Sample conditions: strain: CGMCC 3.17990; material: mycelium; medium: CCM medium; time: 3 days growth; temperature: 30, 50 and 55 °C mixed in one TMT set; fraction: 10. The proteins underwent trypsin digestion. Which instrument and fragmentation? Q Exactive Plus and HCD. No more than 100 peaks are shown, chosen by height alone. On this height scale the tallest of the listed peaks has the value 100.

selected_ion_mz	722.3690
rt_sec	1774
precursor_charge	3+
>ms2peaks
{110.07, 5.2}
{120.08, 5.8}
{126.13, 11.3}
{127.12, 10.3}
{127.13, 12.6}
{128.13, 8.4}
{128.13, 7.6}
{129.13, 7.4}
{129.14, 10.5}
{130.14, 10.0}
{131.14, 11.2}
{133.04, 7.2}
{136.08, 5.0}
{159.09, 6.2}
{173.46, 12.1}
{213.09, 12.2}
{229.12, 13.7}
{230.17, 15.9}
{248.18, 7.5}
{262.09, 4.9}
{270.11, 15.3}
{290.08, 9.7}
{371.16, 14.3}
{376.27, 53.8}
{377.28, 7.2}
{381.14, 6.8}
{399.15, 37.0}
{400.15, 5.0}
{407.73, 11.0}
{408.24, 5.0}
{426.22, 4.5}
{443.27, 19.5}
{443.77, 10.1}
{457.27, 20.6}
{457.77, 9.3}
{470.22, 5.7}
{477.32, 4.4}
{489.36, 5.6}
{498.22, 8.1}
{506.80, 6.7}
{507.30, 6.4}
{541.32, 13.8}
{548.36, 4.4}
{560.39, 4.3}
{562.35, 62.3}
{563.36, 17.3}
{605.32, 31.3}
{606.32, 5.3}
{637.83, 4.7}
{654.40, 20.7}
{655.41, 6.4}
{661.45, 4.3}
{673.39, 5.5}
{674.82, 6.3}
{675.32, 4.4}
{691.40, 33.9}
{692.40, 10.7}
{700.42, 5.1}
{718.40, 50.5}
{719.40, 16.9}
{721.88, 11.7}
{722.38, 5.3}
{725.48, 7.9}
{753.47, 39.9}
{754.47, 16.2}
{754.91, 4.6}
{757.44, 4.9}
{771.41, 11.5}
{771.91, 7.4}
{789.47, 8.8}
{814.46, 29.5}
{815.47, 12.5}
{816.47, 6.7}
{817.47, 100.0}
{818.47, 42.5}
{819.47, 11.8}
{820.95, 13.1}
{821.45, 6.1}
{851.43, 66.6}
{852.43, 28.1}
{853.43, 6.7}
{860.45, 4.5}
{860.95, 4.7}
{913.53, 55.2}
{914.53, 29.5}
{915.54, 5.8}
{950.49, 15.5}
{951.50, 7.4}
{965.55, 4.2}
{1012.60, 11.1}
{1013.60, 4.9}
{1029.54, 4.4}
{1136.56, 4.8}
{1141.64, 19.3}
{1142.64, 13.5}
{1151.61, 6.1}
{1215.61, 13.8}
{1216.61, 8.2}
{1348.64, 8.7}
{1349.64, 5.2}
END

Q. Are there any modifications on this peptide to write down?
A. Yes, this peptide carries a TMT 6/10/11-plex tag on the N-terminus, oxidation on M1, carbamidomethylation on C11 and a TMT 6/10/11-plex tag on K14.

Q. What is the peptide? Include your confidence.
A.
* [+229.1629]-M[+15.9949]LDLVPDGEVC[+57.0215]EWK[+229.1629] | almost certain

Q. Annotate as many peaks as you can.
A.
| m/z | ion |
|---|---|
| 376.27 | y1 |
| 562.35 | y2 |
| 691.40 | y3 |
| 851.43 | y4 |
| 426.22 | y4²⁺ |
| 950.49 | y5 |
| 1136.56 | y7 |
| 1348.64 | y9 |
| 674.82 | y9²⁺ |
| 605.32 | b3 |
| 718.40 | b4 |
| 817.47 | b5 |
| 1029.54 | b7 |
| 1215.61 | b9 |
| 673.39 | y3-H2O |
| 541.32 | b3-CH4SO |
| 654.40 | b4-CH4SO |
| 753.47 | b5-CH4SO |
| 965.55 | b7-CH4SO |
| 1151.61 | b9-CH4SO |
| 789.47 | a5 |
| 213.09 | int(PD) |
| 229.12 | int(LD) |
| 262.09 | int(C[+57.0215]E-CO) |
| 270.11 | int(PDG) |
| 290.08 | int(C[+57.0215]E) |
| 399.15 | int(PDGE) |
| 498.22 | int(PDGEV) |
| 133.04 | C(cam) immonium |
| 159.09 | W immonium |
| 230.17 | whole tag |
| 126.13 | reporter |
| 127.12 | reporter |
| 127.13 | reporter |
| 128.13 | reporter |
| 128.13 | reporter |
| 129.13 | reporter |
| 129.14 | reporter |
| 130.14 | reporter |
| 131.14 | reporter |
| 377.28 | y1+i |
| 400.15 | int(PDGE)+i |
| 563.36 | y2+i |
| 606.32 | b3+i |
| 655.41 | b4-CH4SO+i |
| 675.32 | y9²⁺+i |
| 692.40 | y3+i |
| 719.40 | b4+i |
| 754.47 | b5-CH4SO+i |
| 818.47 | b5+i |
| 819.47 | b5+2i |
| 852.43 | y4+i |
| 853.43 | y4+2i |
| 951.50 | y5+i |
| 1216.61 | b9+i |
| 1349.64 | y9+i |